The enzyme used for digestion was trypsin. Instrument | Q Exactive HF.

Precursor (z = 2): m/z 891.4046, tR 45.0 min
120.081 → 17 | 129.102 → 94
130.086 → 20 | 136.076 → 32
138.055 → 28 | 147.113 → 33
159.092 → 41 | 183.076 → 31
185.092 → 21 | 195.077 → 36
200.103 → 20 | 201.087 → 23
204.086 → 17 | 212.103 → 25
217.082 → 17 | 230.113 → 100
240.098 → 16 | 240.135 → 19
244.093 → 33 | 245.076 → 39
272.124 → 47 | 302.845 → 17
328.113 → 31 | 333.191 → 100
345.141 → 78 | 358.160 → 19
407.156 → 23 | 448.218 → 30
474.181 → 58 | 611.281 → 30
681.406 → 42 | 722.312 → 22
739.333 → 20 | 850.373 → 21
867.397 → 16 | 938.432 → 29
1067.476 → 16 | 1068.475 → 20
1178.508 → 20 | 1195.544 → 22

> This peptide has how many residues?
Peptide length = 14 residues.

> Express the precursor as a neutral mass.
1780.795 Da. Working: subtract the proton mass 1.00728 from the m/z, then multiply by 2.

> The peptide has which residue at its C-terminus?
K, lysine.

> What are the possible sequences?
TQDEIQEAQQYDWK
Confidence: very strong, 99%

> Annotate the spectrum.
147.113	y1+
333.191	y2+
448.218	y3+
611.281	y4+
739.333	y5+
867.397	y6+
938.432	y7+
1067.476	y8+
1195.544	y9+
230.113	b2+
345.141	b3+
474.181	b4+
129.102	y1-H2O+
130.086	y1-NH3+
722.312	y5-NH3+
850.373	y6-NH3+
1178.508	y9-NH3+
212.103	b2-H2O+
328.113	b3-NH3+
183.076	int. EA-H2O
200.103	int. AQ
201.087	int. EA
217.082	int. DE-CO
244.093	int. QD
245.076	int. DE
358.160	int. DEI
407.156	int. QYD
136.076	immonium Y
159.092	immonium W
1068.475	y8+ iso1

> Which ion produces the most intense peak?
The peak at m/z 333.191 is assigned to y2+, which represents the last 2 residues (WK), charge 1+.